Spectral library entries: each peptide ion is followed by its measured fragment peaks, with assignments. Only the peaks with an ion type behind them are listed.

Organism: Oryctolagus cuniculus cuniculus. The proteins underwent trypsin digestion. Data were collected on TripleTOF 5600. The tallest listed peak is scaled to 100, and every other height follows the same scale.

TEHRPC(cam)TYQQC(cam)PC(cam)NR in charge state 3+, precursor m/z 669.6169
	1759.736(6) <y(13)-NH3>
	1483.600(10) <y(11)>
	1301.569(7) <b(10)>
	1273.567(6) <a(10)>
	1173.505(11) <b(9)>
	1145.514(8) <a(9)>
	1125.459(5) <y(8)>
	1045.453(25) <b(8)>
	1017.457(27) <a(8)>
	962.391(24) <y(7)>
	945.360(21) <y(7)-NH3>
	888.878(18) <y(13)^2>
	882.385(15) <b(7)>
	864.376(13) <b(7)-H2O>
	834.332(55) <y(6)>
	820.354(8) <y(12)^2>
	817.309(21) <y(6)-NH3>
	706.272(55) <y(5)>
	689.248(9) <y(5)-NH3>
	587.255(9) <b(9)^2>
	546.246(100) <y(4)>
	529.217(25) <y(4)-NH3>
	524.260(21) <b(4)>
	507.224(5) <b(4)-NH3>
	449.192(15) <y(3)>
	432.693(8) <b(7)-H2O^2>
	432.168(5) <y(3)-NH3>
	418.120(5) <internal C(cam)PC(cam)>
	372.131(8) <internal PC(cam)N>
	368.162(9) <b(3)>
	350.148(6) <b(3)-H2O>
	294.167(11) <internal HR>
	289.161(7) <y(2)>
	275.081(5) <internal C(cam)N>
	272.134(8) <y(2)-NH3>
	231.094(6) <b(2)>
	203.102(18) <a(2)>
	175.122(8) <y(1)>
	136.077(15) <immonium Y>
	133.043(9) <immonium C(cam)>
	110.071(12) <immonium H>
	101.072(9) <immonium Q>
Confidence: almost certain, 99%

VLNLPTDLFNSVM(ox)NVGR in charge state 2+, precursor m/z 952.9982
	1465.713(26) <y(13)>
	1401.718(100) <y(13)-CH4SO>
	1267.619(7) <y(11)>
	1039.497(10) <y(9)>
	975.498(30) <y(9)-CH4SO>
	892.424(14) <y(8)>
	592.282(6) <y(5)>
	574.285(11) <internal PTDLF>
	427.220(11) <internal LPTD>
	341.217(7) <internal LNL>
	327.203(43) <b(3)>
	314.136(23) <internal PTD>
	296.126(7) <internal PTD-H2O>
	232.140(7) <y(2)>
	213.160(40) <b(2)>
	185.166(25) <a(2)>
	120.083(7) <immonium F>
Confidence: almost certain, 99%

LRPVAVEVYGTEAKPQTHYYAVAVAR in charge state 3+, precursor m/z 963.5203
	2888.556(22) <precursor>
	1444.778(100) <precursor^2>
	1385.760(17) <b(13)>
	1375.714(85) <y(12)>
	1314.708(28) <b(12)>
	1278.651(10) <y(11)>
	1167.660(11) <b(11)-H2O>
	1150.620(26) <y(10)>
	1049.559(25) <y(9)>
	1027.593(13) <b(9)>
	912.495(40) <y(8)>
	864.526(32) <b(8)>
	765.464(60) <b(7)>
	749.431(30) <y(7)>
	737.471(13) <a(7)>
	688.362(10) <y(12)^2>
	586.372(15) <y(6)>
	537.355(10) <b(5)>
	402.181(15) <internal THY>
	270.195(11) <b(2)>
	268.169(12) <internal PVA>
	253.168(31) <b(2)-NH3>
	229.128(17) <y(2)-NH3>
	175.118(14) <y(1)>
	136.076(13) <immonium Y>
	110.071(24) <immonium H>
Confidence: almost certain, 99%

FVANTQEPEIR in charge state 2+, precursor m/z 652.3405
	1156.600(6) <y(10)>
	1057.524(100) <y(9)>
	1040.502(23) <y(9)-NH3>
	1039.530(6) <y(9)-H2O>
	986.500(28) <y(8)>
	969.466(13) <y(8)-NH3>
	872.447(27) <y(7)>
	771.394(22) <y(6)>
	754.374(6) <y(6)-NH3>
	643.334(22) <y(5)>
	626.324(8) <y(5)-NH3>
	514.298(64) <y(4)>
	497.273(22) <y(4)-NH3>
	340.189(7) <internal PEI>
	288.203(26) <y(2)>
	271.178(11) <y(2)-NH3>
	247.145(30) <b(2)>
	230.115(7) <internal TQ>
	219.150(66) <a(2)>
	212.103(11) <internal TQ-H2O>
	175.121(12) <y(1)>
	158.094(10) <y(1)-NH3>
	120.081(56) <immonium F>
	102.056(5) <immonium E>
Confidence: highly likely, 90%